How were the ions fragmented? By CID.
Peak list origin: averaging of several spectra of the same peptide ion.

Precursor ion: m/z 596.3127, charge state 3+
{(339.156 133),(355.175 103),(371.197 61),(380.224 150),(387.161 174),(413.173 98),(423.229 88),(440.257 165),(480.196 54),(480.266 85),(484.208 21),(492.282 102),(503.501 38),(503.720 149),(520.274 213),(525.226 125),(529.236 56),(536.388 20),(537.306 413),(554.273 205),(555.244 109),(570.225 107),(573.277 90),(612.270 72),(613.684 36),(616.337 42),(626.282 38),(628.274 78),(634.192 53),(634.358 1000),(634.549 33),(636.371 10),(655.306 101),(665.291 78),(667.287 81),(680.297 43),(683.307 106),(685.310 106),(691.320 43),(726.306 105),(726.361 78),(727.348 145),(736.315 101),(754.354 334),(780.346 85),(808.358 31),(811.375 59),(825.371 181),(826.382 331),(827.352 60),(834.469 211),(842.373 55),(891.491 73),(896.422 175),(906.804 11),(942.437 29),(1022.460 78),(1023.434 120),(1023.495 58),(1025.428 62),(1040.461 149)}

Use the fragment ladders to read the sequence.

From precursor m/z 596.3127 and charge 3+, the neutral mass comes to 1785.916 Da.

y ladder (C-terminus first), start = water + proton (19.018):
y ion 440.257: +421.239 = a stretch of undetermined residues
y ion 537.306: +97.049 = P
y ion 634.358: +97.052 = P
y ion 834.469: +200.111 = a gap (could be L/I + S, or T + V, in either order)
y ion 891.491: +57.022 = G
Gap between the last y ion and the whole peptide (MH+): 895.43 = a stretch of undetermined residues

Start at 1.007 (a proton) and follow the b series from the N-terminus:
b ion 355.175: +354.168 = a stretch of undetermined residues
b ion 484.208: +129.033 = E
b ion 555.244: +71.036 = A
b ion 683.307: +128.063 = Q
b ion 754.354: +71.047 = A
b ion 825.371: +71.017 = A
b ion 896.422: +71.051 = A
b ion 1040.461: +144.039 = a gap (could be G + S, in either order)

b 1040.461 plus y 834.469 differs from the neutral mass plus two protons by 87.00 = S
b 1040.461 plus y 634.358 differs from the neutral mass plus two protons by 113.11 = L/I

The steps fix [gap 354.168]EAQAAAGSLPP[gap 421.239], where a mass stands for residues that they leave open. L is written for L/I.

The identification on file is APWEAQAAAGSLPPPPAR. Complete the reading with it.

- APW: calculated 354.169, observed 354.168
- PPAR: calculated 421.244, observed 421.239
Total: 1785.916 Da calculated, 1785.916 Da from the precursor.

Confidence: 99%
Ion assignments: 634.358 (y6), 537.306 (y5), 754.354 (b7), 520.274 (y5-NH3), 834.469 (y8), 825.371 (b8), 896.422 (b9), 387.161 (internal WEA), 440.257 (y4), 1040.461 (b11), 1023.434 (b11-NH3), 555.244 (b5), 683.307 (b6), 355.175 (b3), 655.306 (a6), 736.315 (b7-H2O), 413.173 (internal PWE), 423.229 (y4-NH3), 665.291 (b6-H2O), 1022.460 (b11-H2O), 891.491 (y9), 612.270 (internal PWEAQ), 808.358 (b8-NH3), 484.208 (b4)